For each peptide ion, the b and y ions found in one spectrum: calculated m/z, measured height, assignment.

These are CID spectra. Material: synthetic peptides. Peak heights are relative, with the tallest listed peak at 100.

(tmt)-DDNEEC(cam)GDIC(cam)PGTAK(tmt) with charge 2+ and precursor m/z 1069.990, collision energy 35
<peaks>
- 345.197/9.0% (b1)
- 376.276/21.0% (y1)
- 447.313/11.0% (y2)
- 460.224/30.0% (b2)
- 545.792/1.0% (y8++)
- 548.361/8.0% (y3)
- 574.267/8.0% (b3)
- 605.382/6.0% (y4)
- 654.318/3.0% (y10++)
- 702.435/94.0% (y5)
- 703.310/33.0% (b4)
- 718.839/1.0% (y11++)
- 783.360/1.0% (y12++)
- 832.352/26.0% (b5)
- 840.382/1.0% (y13++)
- 862.465/37.0% (y6)
- 897.895/1.0% (y14++)
- 975.549/67.0% (y7)
- 992.383/20.0% (b6)
- 1049.404/7.0% (b7)
- 1090.576/4.0% (y8)
- 1147.598/19.0% (y9)
- 1164.431/100.0% (b8)
- 1277.515/34.0% (b9)
- 1307.629/24.0% (y10)
- 1436.671/16.0% (y11)
- 1437.546/51.0% (b10)
- 1565.714/2.0% (y12)
- 1591.620/5.0% (b12)
- 1679.757/22.0% (y13)
- 1692.668/2.0% (b13)
- 1763.705/10.0% (b14)
- 1794.784/6.0% (y14)
</peaks>

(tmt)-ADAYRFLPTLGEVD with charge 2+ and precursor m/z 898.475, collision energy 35
<peaks>
- 301.207/2.0% (b1)
- 416.234/14.0% (b2)
- 487.271/2.0% (b3)
- 533.798/3.0% (b7++)
- 582.324/2.0% (b8++)
- 633.309/3.0% (y6)
- 650.335/2.0% (b4)
- 655.343/3.0% (y11++)
- 689.390/11.0% (b10++)
- 690.862/2.0% (y12++)
- 717.901/14.0% (b11++)
- 730.362/10.0% (y7)
- 748.375/2.0% (y13++)
- 782.422/100.0% (b12++)
- 806.436/3.0% (b5)
- 831.956/47.0% (b13++)
- 843.446/3.0% (y8)
- 953.504/3.0% (b6)
- 1066.588/18.0% (b7)
- 1146.615/2.0% (y10)
- 1264.689/2.0% (b9)
- 1309.679/2.0% (y11)
- 1377.773/2.0% (b10)
- 1380.716/10.0% (y12)
- 1434.794/1.0% (b11)
- 1495.743/1.0% (y13)
- 1563.837/2.0% (b12)
</peaks>

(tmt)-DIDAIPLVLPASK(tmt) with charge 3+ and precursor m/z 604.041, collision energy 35
<peaks>
- 316.202/34.4% (y4++)
- 372.744/7.5% (y5++)
- 376.276/29.0% (y1)
- 463.308/14.0% (y2)
- 527.347/11.8% (y8++)
- 534.345/54.8% (y3)
- 573.308/3.2% (b3)
- 583.889/3.2% (y9++)
- 631.398/100.0% (y4)
- 644.345/2.2% (b4)
- 676.921/4.3% (y11++)
- 733.463/1.1% (y12++)
- 744.482/8.6% (y5)
- 757.429/21.5% (b5)
- 843.550/2.2% (y6)
- 967.566/5.4% (b7)
- 1066.635/7.5% (b8)
- 1179.719/12.9% (b9)
</peaks>

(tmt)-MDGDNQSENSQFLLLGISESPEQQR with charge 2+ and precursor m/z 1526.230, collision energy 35
<peaks>
- 431.236/1.0% (y3)
- 476.238/22.0% (b2)
- 533.259/1.0% (b3)
- 648.286/37.0% (b4)
- 657.331/14.0% (y5)
- 744.363/37.0% (y6)
- 762.329/6.0% (b5)
- 873.406/6.0% (y7)
- 890.388/10.0% (b6)
- 960.438/52.0% (y8)
- 977.420/5.0% (b7)
- 1073.522/12.0% (y9)
- 1106.462/16.0% (b8)
- 1130.544/100.0% (y10)
- 1202.591/2.0% (y21++)
- 1220.505/16.0% (b9)
- 1243.628/59.0% (y11)
- 1260.104/1.0% (y22++)
- 1307.537/9.0% (b10)
- 1356.712/51.0% (y12)
- 1435.596/18.0% (b11)
- 1469.796/26.0% (y13)
- 1582.664/24.0% (b12)
- 1616.864/21.0% (y14)
- 1695.748/40.0% (b13)
- 1744.923/7.0% (y15)
- 1808.832/44.0% (b14)
- 1831.955/13.0% (y16)
- 1921.916/48.0% (b15)
- 1945.998/18.0% (y17)
- 1978.938/15.0% (b16)
</peaks>

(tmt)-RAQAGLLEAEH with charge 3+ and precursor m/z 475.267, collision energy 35
<peaks>
- 156.077/11.0% (y1)
- 356.156/2.0% (y3)
- 413.758/4.0% (b6++)
- 534.822/19.0% (b8++)
- 570.340/26.0% (b9++)
- 585.367/12.0% (b3)
- 598.283/1.0% (y5)
- 634.862/100.0% (b10++)
- 826.510/1.0% (b6)
</peaks>

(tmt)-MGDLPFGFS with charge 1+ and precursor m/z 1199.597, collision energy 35
<peaks>
- 361.211/3.0% (b1)
- 418.232/3.0% (b2)
- 533.259/100.0% (b3)
- 554.261/5.0% (y5)
- 646.343/52.0% (b4)
- 667.345/4.0% (y6)
- 743.396/6.0% (b5)
- 890.464/18.0% (b6)
- 947.486/26.0% (b7)
- 1094.554/76.0% (b8)
</peaks>

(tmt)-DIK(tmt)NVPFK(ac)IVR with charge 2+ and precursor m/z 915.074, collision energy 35
<peaks>
- 345.197/3.0% (b1)
- 458.281/2.0% (b2)
- 514.829/3.0% (b5++)
- 557.377/2.0% (y4)
- 636.889/2.0% (b7++)
- 686.437/5.0% (y9++)
- 721.942/16.0% (b8++)
- 742.979/100.0% (y10++)
- 778.484/11.0% (b9++)
- 801.498/17.0% (y6)
- 815.539/6.0% (b3)
- 828.018/10.0% (b10++)
- 900.567/4.0% (y7)
- 929.582/8.0% (b4)
- 1014.609/8.0% (y8)
- 1028.651/11.0% (b5)
- 1272.772/1.0% (b7)
- 1371.867/4.0% (y9)
- 1442.877/2.0% (b8)
- 1484.951/4.0% (y10)
- 1555.961/2.0% (b9)
- 1655.030/5.0% (b10)
</peaks>

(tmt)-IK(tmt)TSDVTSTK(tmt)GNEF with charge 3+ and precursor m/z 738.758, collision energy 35
<peaks>
- 343.254/2.0% (b1)
- 350.760/2.0% (b2++)
- 401.284/2.0% (b3++)
- 444.800/2.0% (b4++)
- 466.193/4.0% (y4)
- 502.313/100.0% (b5++)
- 551.847/14.0% (b6++)
- 602.371/21.0% (b7++)
- 645.887/5.0% (b8++)
- 696.411/3.0% (b9++)
- 700.512/1.0% (b2)
- 823.451/7.0% (y5)
- 875.040/4.0% (b10++)
- 924.499/7.0% (y6)
- 936.509/7.0% (y13++)
- 960.572/4.0% (b12++)
- 1003.619/5.0% (b5)
- 1011.531/13.0% (y7)
- 1025.093/1.0% (b13++)
- 1102.687/2.0% (b6)
- 1112.578/9.0% (y8)
- 1203.735/2.0% (b7)
- 1211.647/17.0% (y9)
- 1326.674/2.0% (y10)
</peaks>

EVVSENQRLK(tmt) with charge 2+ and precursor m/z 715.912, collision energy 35
<peaks>
- 229.118/7.0% (b2)
- 328.187/4.7% (b3)
- 376.276/81.4% (y1)
- 415.219/4.7% (b4)
- 444.285/51.2% (y5++)
- 471.736/4.7% (b8++)
- 489.360/53.5% (y2)
- 508.806/11.6% (y6++)
- 528.278/4.7% (b9++)
- 544.261/11.6% (b5)
- 552.322/32.6% (y7++)
- 601.856/83.7% (y8++)
- 645.461/9.3% (y3)
- 651.391/100.0% (y9++)
- 658.304/14.0% (b6)
- 773.519/7.0% (y4)
- 887.562/14.0% (y5)
- 942.464/20.9% (b8)
- 1016.605/9.3% (y6)
- 1055.548/27.9% (b9)
- 1103.637/30.2% (y7)
- 1202.705/14.0% (y8)
</peaks>